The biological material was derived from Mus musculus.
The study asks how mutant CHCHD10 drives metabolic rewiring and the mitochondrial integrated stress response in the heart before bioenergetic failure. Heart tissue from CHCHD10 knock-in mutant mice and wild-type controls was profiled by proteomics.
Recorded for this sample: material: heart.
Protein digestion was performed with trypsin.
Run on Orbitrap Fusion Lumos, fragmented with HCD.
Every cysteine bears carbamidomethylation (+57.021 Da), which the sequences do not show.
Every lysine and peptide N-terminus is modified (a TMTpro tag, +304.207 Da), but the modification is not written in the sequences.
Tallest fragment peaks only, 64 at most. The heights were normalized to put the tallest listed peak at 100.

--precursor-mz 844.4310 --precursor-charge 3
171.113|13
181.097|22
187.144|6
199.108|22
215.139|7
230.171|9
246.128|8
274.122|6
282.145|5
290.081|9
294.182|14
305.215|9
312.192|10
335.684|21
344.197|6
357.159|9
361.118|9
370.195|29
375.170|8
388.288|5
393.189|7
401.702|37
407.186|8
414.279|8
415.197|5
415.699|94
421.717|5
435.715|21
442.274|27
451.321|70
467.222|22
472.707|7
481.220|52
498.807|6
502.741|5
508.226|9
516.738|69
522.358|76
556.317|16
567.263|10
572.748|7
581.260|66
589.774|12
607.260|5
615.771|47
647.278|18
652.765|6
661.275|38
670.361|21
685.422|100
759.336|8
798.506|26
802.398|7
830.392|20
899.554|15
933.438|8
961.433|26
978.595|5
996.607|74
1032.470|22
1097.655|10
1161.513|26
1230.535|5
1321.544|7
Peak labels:
171.11,internal-TP-CO
181.10,internal-TP-H2O
187.14,internal-LT-CO
199.11,internal-TP
215.14,internal-LT
246.13,internal-CL-CO
274.12,internal-CL
290.08,internal-EC
294.18,internal-LTP-H2O
305.22,cleaved tag
312.19,internal-LTP
335.68,b3^2
357.16,internal-CLT-H2O
361.12,internal-AEC
375.17,internal-CLT
407.19,b4-NH3^2
414.28,a1
415.70,b4^2
442.27,b1
451.32,y1
472.71,b5-NH3^2
481.22,b5^2
498.81,y6^2
508.23,b6-NH3^2
516.74,b6^2
522.36,y2
556.32,b2
572.75,b7-NH3^2
581.26,b7^2
652.77,b8-NH3^2
661.28,b8^2
670.36,b3
685.42,y3
759.34,b10-H2O^2
798.51,y4
802.40,a4
830.39,b4
899.55,y5
933.44,a5
961.43,b5
978.60,y6-H2O
996.61,y6
1032.47,b6
1097.66,y7
1161.51,b7
1321.54,b8
Matches:
* HNNCMAECLTPTIYAK, firm, 99%
Calculated mass: 2530.2628 Da | Intensity explained: 81% | Cleavages seen: 15 of 15 | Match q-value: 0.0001 | Source protein: Creatine kinase S-type, mitochondrial (Ckmt2, Q6P8J7) | Residues: 60-75 | Measured neutral mass: 2530.271 Da | Order taken from the database: none